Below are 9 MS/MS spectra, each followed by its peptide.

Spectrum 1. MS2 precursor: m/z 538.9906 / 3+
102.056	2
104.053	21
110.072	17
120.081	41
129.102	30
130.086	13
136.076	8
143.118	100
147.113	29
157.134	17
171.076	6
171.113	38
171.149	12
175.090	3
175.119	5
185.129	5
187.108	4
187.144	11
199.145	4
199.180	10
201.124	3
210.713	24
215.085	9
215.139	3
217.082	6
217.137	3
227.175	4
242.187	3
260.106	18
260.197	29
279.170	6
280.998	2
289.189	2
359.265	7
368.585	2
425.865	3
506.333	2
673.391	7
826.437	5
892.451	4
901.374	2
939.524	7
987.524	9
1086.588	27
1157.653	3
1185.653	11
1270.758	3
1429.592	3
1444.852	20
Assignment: AVVVNREDLLFVLK, probability 0.90
Precursor mass error: -0.3 ppm
Peaks accounted for:
- 102.056: imm. E
- 120.081: imm. F
- 129.102: y1-H2O
- 130.086: y1-NH3
- 143.118: a2
- 147.113: y1
- 171.113: b2
- 171.149: internal-VV-CO
- 199.145: internal-VV
- 199.180: internal-LL-CO
- 227.175: internal-LL
- 242.187: a3
- 260.197: y2
- 359.265: y3
- 506.333: y4
- 673.391: y11^2
- 1444.852: y12

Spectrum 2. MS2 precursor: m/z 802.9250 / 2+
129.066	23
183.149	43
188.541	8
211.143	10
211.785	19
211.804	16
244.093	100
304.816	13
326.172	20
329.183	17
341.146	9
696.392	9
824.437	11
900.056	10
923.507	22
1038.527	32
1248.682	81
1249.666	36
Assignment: GADLPIDVQFINFR, probability 0.99
Precursor mass error: -0.2 ppm
Peaks accounted for:
- 129.066: b2
- 183.149: internal-LP-CO
- 211.143: internal-LP
- 244.093: b3
- 326.172: internal-DLP
- 696.392: y5
- 824.437: y6
- 923.507: y7
- 1038.527: y8
- 1248.682: y10

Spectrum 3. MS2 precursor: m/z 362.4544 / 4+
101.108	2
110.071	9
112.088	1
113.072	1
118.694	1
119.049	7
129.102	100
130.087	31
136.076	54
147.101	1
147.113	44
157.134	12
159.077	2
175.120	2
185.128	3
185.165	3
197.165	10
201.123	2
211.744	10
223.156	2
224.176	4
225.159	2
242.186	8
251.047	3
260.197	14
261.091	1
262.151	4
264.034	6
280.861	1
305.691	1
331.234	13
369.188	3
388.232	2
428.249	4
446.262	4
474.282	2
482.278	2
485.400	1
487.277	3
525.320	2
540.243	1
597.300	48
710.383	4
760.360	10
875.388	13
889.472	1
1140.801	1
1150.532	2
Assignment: KIPDRIDYDAIK, probability 0.99
Precursor mass error: +0.5 ppm
Peaks accounted for:
- 101.108: a1
- 112.088: imm. R-NH3
- 129.102: y1-H2O
- 130.087: y1-NH3
- 136.076: imm. Y
- 147.113: y1
- 224.176: b2-H2O
- 225.159: b2-NH3
- 242.186: b2
- 260.197: y2
- 305.691: b5^2
- 331.234: y3
- 369.188: internal-PDR
- 428.249: y4-H2O
- 446.262: y4
- 597.300: internal-PDRID
- 760.360: internal-PDRIDY

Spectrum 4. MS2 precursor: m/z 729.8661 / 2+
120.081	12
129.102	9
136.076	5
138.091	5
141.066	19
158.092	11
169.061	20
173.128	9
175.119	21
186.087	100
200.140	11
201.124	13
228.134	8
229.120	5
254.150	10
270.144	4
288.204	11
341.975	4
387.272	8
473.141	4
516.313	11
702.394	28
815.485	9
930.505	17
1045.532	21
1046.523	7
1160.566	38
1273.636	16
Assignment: ANLDDDIWEVIR, probability 0.99
Precursor mass error: +1.8 ppm
Peaks accounted for:
- 158.092: a2
- 169.061: b2-NH3
- 175.119: y1
- 186.087: b2
- 200.140: internal-NL-CO
- 201.124: internal-LD-CO
- 228.134: internal-NL
- 229.120: internal-LD
- 288.204: y2
- 387.272: y3
- 516.313: y4
- 702.394: y5
- 815.485: y6
- 930.505: y7
- 1045.532: y8
- 1160.566: y9
- 1273.636: y10

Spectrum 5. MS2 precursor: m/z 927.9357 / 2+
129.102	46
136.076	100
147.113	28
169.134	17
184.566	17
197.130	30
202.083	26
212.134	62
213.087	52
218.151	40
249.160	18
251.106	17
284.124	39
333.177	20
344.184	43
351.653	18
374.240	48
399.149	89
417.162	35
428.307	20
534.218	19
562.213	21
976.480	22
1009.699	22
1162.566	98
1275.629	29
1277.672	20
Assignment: ETADYITDTNIEDGVAK, probability 0.90
Precursor mass error: +2.0 ppm
Peaks accounted for:
- 129.102: y1-H2O
- 136.076: imm. Y
- 147.113: y1
- 213.087: b2-H2O
- 218.151: y2
- 284.124: b3-H2O
- 374.240: y4
- 399.149: b4-H2O
- 417.162: b4
- 562.213: b5-H2O
- 1162.566: y11
- 1275.629: y12

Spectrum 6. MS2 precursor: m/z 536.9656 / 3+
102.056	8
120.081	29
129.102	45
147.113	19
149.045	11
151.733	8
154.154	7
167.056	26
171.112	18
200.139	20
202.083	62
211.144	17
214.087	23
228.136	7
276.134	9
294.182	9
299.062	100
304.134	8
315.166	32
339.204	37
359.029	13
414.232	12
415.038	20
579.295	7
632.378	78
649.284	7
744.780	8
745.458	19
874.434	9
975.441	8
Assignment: SNLVFM(+15.99)GVLPLQFK, probability 0.99
Precursor mass error: +0.3 ppm
Peaks accounted for:
- 120.081: imm. F
- 129.102: y1-H2O
- 147.113: y1
- 202.083: b2
- 294.182: y2
- 304.134: internal-M(+15.99)GV
- 315.166: b3
- 339.204: internal-PLQ
- 414.232: b4
- 632.378: y5
- 745.458: y6

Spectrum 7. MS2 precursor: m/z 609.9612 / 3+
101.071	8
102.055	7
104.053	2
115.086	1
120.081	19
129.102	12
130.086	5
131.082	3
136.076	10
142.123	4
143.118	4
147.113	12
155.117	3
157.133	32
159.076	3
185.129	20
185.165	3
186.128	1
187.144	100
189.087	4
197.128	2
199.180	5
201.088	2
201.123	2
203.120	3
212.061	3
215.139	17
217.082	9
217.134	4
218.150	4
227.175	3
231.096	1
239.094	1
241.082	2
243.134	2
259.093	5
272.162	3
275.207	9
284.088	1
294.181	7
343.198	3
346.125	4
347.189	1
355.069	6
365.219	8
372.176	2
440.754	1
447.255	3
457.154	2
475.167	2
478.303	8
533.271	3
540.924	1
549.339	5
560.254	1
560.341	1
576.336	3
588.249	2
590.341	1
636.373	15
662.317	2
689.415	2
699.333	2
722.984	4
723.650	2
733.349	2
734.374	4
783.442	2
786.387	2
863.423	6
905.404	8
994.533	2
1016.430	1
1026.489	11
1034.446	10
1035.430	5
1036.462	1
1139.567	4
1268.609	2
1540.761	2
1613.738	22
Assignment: TISEEELYEC[+71.0371]LGDKK, probability 0.90
Peaks accounted for:
- 102.055: imm. E
- 129.102: y1-H2O
- 130.086: y1-NH3
- 136.076: imm. Y
- 147.113: y1
- 187.144: a2
- 189.087: internal-SE-CO
- 197.128: b2-H2O
- 201.123: internal-IS
- 215.139: b2
- 217.082: internal-SE
- 231.096: internal-EE-CO
- 241.082: internal-EE-H2O
- 243.134: internal-EL
- 259.093: internal-EE
- 272.162: y5-NH3^2
- 275.207: y2
- 346.125: internal-SEE
- 372.176: internal-EEL
- 447.255: y4
- 475.167: internal-SEEE
- 560.254: b5
- 560.341: y5
- 699.333: y11^2
- 734.374: y6
- 863.423: y7
- 1026.489: y8
- 1139.567: y9
- 1268.609: y10
- 1613.738: y13

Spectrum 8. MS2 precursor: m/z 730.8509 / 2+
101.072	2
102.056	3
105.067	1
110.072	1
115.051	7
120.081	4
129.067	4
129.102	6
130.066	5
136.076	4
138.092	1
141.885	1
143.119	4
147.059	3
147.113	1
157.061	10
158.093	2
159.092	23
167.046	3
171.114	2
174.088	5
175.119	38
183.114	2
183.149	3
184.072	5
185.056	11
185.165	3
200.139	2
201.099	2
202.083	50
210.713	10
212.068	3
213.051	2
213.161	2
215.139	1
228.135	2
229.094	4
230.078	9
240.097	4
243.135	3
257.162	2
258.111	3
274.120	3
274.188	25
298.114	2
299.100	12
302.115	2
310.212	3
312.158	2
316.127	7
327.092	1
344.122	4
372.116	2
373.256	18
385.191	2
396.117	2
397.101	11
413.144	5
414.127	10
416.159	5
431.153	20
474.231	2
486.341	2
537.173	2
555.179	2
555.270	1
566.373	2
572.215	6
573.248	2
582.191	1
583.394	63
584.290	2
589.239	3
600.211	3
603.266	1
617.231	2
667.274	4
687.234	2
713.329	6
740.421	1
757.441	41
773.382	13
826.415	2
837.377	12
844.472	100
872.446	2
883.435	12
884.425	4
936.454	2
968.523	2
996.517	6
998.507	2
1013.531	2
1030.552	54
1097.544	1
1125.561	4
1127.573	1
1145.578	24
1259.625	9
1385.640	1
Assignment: SNNDWSC[+71.0371]PIVVR, probability 0.90
Peaks accounted for:
- 158.093: y1-NH3
- 159.092: imm. W
- 174.088: a2
- 175.119: y1
- 184.072: b2-H2O
- 185.056: b2-NH3
- 185.165: internal-IV-CO
- 201.099: internal-NN-CO
- 202.083: b2
- 213.161: internal-IV
- 229.094: internal-NN
- 230.078: internal-ND
- 257.162: y2-NH3
- 274.120: internal-WS
- 274.188: y2
- 298.114: b3-H2O
- 299.100: b3-NH3
- 302.115: internal-DW
- 310.212: internal-PIV
- 316.127: b3
- 344.122: internal-NND
- 373.256: y3
- 385.191: internal-C[+71.0371]PI
- 413.144: b4-H2O
- 414.127: b4-NH3
- 416.159: internal-NDW
- 431.153: b4
- 486.341: y4
- 583.394: y5
- 589.239: a5
- 600.211: b5-NH3
- 617.231: b5
- 687.234: b6-NH3
- 740.421: y6-NH3
- 757.441: y6
- 844.472: y7
- 1013.531: y8-NH3
- 1030.552: y8
- 1127.573: y9-H2O
- 1145.578: y9
- 1259.625: y10

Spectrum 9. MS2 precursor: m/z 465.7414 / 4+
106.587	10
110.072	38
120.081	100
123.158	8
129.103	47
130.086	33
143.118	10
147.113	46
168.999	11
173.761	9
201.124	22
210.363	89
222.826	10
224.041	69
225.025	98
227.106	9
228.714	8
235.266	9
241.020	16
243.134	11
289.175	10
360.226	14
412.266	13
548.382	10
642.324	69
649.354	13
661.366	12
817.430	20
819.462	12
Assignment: RIAADDVFSSHMAVAAAK, probability 0.90
Precursor mass error: +0.3 ppm
Peaks accounted for:
- 110.072: imm. H
- 120.081: imm. F
- 129.103: y1-H2O
- 130.086: y1-NH3
- 147.113: y1
- 201.124: y2-NH3
- 360.226: y4
- 412.266: b4
- 642.324: b6
- 661.366: y7

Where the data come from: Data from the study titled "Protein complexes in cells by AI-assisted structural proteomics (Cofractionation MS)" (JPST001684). Species sampled: Bacillus subtilis subsp. subtilis str. 168. Cleaved with trypsin. Instrument | Q Exactive.